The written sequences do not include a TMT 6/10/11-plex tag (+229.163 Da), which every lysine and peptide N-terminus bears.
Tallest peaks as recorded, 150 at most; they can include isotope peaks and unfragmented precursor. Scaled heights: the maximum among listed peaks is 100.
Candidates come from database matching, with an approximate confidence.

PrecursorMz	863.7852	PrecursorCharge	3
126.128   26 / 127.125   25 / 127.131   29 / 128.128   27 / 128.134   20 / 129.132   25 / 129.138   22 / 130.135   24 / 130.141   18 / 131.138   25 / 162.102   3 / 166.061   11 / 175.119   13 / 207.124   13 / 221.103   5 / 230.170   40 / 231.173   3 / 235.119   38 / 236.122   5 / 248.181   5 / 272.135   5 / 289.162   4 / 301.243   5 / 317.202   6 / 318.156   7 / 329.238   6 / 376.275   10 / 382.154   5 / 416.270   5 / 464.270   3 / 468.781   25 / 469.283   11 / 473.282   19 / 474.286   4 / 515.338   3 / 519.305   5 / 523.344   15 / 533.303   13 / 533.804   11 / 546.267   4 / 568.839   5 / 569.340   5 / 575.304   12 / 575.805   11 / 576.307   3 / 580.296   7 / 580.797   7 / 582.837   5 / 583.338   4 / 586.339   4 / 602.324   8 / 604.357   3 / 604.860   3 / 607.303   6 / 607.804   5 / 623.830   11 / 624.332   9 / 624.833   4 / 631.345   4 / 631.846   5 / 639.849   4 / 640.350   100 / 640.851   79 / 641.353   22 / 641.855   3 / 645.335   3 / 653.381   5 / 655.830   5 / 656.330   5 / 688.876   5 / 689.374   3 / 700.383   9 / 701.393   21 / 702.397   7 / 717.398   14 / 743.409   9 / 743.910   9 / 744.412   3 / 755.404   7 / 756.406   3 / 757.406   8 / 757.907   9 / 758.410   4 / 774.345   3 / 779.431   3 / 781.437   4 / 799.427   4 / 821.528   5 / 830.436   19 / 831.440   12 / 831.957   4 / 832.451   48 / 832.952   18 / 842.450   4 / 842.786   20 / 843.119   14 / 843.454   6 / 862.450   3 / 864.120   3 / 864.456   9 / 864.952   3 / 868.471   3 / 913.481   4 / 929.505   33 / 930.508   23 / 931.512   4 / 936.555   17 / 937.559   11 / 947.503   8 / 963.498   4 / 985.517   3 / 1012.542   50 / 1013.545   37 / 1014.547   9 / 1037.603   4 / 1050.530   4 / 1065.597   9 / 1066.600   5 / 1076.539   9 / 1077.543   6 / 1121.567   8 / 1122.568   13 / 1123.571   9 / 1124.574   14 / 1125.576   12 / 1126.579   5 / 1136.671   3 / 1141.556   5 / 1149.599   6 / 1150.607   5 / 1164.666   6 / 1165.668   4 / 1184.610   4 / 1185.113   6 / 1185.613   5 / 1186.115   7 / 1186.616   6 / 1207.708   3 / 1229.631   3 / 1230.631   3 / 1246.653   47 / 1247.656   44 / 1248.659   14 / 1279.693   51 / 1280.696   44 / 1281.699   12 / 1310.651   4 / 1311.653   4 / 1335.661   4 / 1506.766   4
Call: SFKDEVDPHM(+15.99)VEVEALNR, confident
Monoisotopic mass: 2588.3310 Da; Precursor error: +1.1 ppm; Explained intensity: 74%; Bonds covered: 16 of 17; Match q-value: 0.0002; Protein: Short stop, isoform H (shot, A1Z9J3); Taxon: Drosophila melanogaster; Observed mass: 2588.334 Da; Residues whose order the peaks leave open: A15-L16
Fragment matches: y1 = 175.119; y2 = 289.162; y4 = 473.282; y5 = 602.324; y6 = 701.393; y7 = 830.436; y8 = 929.505; y9 = 1076.539; y10^2+ = 607.303; y11 = 1310.651; y11^2+ = 655.830; b1 = 317.202; b2 = 464.270; b3 = 821.528; b4 = 936.555; b4^2+ = 468.781; b5 = 1065.597; b5^2+ = 533.303; b6 = 1164.666; b6^2+ = 582.837; b7 = 1279.693; b7^2+ = 640.350; b8^2+ = 688.876; b9^2+ = 757.406; y2-NH3 = 272.135; y9-CH4SO = 1012.542; y10-CH4SO = 1149.599; y10-CH4SO^2+ = 575.304; y11-CH4SO = 1246.653; y11-CH4SO^2+ = 623.830; b7-H2O^2+ = 631.345; b14-NH3^2+ = 1050.530; a5 = 1037.603; a6 = 1136.671; parent-CH4SO^3+ = 842.450; int PH-CO = 207.124; int PH = 235.119; int PHM(+15.99) = 382.154; cleaved tag = 230.170; reporter ion = 126.128; reporter ion = 127.125; reporter ion = 127.131; reporter ion = 128.128; reporter ion = 128.134; reporter ion = 129.132; reporter ion = 129.138; reporter ion = 130.135; reporter ion = 130.141; reporter ion = 131.138; cleaved tag M+1 = 231.173; int PH M+1 = 236.122; b4^2+ M+1 = 469.283; y4 M+1 = 474.286; b5^2+ M+1 = 533.804; y10-CH4SO^2+ M+1 = 575.805; y10-CH4SO^2+ M+2 = 576.307; b6^2+ M+1 = 583.338; y10^2+ M+1 = 607.804; y11-CH4SO^2+ M+1 = 624.332; y11-CH4SO^2+ M+2 = 624.833; b7-H2O^2+ M+1 = 631.846; b7^2+ M+1 = 640.851; b7^2+ M+2 = 641.353; b7^2+ M+3 = 641.855; y11^2+ M+1 = 656.330; b8^2+ M+1 = 689.374; y6 M+1 = 702.397; b9^2+ M+1 = 757.907; b9^2+ M+2 = 758.410; y7 M+1 = 831.440; y8 M+1 = 930.508; y8 M+2 = 931.512; b4 M+1 = 937.559; y9-CH4SO M+1 = 1013.545; y9-CH4SO M+2 = 1014.547; b5 M+1 = 1066.600; y9 M+1 = 1077.543; y10-CH4SO M+1 = 1150.607; b6 M+1 = 1165.668; y11-CH4SO M+1 = 1247.656; y11-CH4SO M+2 = 1248.659; b7 M+1 = 1280.696; b7 M+2 = 1281.699; y11 M+1 = 1311.653

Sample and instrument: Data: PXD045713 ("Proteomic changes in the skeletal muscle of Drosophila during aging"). Source species: Drosophila melanogaster. Recorded for this sample: run type: fraction series; strain: w1118; material: thorax (skeletal muscle), male; mixed conditions: age 1 week and 8 weeks; fraction: 12. Proteins were proteolysed with trypsin. Run on Orbitrap Fusion, fragmented with HCD.